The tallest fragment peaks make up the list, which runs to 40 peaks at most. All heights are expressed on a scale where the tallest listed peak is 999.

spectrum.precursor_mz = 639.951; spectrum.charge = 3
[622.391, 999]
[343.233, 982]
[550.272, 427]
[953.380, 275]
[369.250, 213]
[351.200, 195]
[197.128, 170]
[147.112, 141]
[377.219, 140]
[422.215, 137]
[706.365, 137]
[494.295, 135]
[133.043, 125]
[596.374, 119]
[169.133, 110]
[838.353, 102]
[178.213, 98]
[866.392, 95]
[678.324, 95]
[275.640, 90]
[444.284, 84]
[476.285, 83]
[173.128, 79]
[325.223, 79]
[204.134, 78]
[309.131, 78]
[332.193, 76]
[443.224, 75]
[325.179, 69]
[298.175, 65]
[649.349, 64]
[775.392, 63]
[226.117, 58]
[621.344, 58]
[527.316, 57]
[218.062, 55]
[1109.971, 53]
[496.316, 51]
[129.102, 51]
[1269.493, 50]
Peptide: HGNIQVGC[+57.0215]VDC[+57.0215]SMQQGK
Certainty: high
Formula: C75H124N26O27S3; Theoretical neutral mass: 1916.8291 Da; Explained intensity: 36%; Cleavages seen: 12 of 16; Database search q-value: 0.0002; Neutral mass: 1916.831 Da
Peak identities: 550.27 -> b5 | 953.38 -> y8 | 147.11 -> y1 | 422.22 -> b4 | 706.37 -> b7 | 133.04 -> Imm-C(cam) | 838.35 -> y7 | 866.39 -> b8 | 678.32 -> y6 | 275.64 -> b5(2+) | 204.13 -> y2 | 309.13 -> b3 | 332.19 -> y3 | 443.22 -> y4-17 | 325.18 -> b6(2+) | 649.35 -> b6 | 621.34 -> a6 | 129.10 -> y1-18 | 1269.49 -> y11

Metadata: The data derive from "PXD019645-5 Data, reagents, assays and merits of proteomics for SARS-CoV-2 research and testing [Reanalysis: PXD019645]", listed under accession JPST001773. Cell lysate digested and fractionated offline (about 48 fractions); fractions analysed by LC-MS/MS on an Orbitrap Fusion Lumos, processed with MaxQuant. Proteolysis was carried out with trypsin. Spectra from Orbitrap Fusion Lumos.